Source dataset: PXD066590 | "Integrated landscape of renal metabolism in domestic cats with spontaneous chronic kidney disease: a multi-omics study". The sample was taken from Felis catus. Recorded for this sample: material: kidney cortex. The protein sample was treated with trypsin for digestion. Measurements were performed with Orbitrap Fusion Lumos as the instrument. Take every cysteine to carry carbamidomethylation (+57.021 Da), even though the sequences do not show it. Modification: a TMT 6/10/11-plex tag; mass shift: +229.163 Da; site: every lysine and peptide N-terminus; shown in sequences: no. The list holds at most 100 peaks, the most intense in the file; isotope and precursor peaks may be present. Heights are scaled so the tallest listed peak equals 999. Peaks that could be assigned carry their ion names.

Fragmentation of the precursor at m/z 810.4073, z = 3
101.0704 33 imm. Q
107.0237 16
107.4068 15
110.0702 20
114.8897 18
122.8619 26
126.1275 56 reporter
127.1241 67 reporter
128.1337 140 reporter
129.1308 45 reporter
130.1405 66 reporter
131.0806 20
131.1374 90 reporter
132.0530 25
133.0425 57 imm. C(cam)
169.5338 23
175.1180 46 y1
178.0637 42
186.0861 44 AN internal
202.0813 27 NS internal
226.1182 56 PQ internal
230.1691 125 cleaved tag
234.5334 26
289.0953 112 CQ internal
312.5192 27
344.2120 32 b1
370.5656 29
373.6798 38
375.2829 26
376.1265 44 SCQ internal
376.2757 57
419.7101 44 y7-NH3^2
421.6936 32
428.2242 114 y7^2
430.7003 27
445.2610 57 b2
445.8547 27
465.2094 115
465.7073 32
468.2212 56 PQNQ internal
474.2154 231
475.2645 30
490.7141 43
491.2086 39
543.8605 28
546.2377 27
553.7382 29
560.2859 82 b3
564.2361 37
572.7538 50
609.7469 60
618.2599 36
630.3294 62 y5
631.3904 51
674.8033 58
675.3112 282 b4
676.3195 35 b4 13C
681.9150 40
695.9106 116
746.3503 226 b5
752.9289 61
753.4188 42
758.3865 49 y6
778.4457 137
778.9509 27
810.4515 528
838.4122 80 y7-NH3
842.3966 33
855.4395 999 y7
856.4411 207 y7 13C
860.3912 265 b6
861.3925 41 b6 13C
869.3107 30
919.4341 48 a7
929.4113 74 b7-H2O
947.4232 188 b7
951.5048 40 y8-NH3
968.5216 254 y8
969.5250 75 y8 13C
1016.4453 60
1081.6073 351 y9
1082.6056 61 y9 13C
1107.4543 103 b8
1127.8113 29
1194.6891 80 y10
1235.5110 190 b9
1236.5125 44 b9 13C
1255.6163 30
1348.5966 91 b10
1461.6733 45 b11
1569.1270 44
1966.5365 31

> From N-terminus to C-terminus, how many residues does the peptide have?
The peptide is 19 residues long.

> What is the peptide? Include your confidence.
NTN[+0.9840]DANSCQIIIPQNQVNR, 98%